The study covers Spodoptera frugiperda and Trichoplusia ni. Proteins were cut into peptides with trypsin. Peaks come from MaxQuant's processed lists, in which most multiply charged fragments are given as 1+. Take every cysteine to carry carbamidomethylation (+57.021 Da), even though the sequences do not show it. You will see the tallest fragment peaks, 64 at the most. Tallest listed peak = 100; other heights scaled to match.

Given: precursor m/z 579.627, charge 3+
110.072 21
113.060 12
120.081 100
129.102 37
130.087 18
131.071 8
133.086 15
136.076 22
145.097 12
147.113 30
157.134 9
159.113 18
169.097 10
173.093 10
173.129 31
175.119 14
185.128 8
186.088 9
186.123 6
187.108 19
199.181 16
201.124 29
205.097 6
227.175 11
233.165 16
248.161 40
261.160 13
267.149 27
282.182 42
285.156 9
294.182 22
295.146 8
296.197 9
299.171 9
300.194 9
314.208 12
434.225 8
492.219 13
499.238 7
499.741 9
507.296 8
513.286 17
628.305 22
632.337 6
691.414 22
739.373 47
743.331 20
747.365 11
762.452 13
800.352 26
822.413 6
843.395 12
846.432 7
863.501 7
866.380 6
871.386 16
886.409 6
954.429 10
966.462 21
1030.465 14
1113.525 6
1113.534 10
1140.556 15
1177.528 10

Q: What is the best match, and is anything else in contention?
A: VSLLFFGSM(ox)PAHADTK (confidence 99%)

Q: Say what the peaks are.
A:
147.113 → y1
248.161 → y2
434.225 → y4
739.373 → y7
886.409 → y8
1030.465 → y10
1177.528 → y11
187.108 → b2
300.194 → b3
129.102 → y1-H2O
130.087 → y1-NH3
173.093 → y3-H2O++
822.413 → y8-CH4SO
966.462 → y10-CH4SO
1113.534 → y11-CH4SO
169.097 → b2-H2O
282.182 → b3-H2O
159.113 → a2
296.197 → internal-SLL-H2O
314.208 → internal-SLL
492.219 → internal-PAHAD
110.072 → imm(H)
120.081 → imm(F)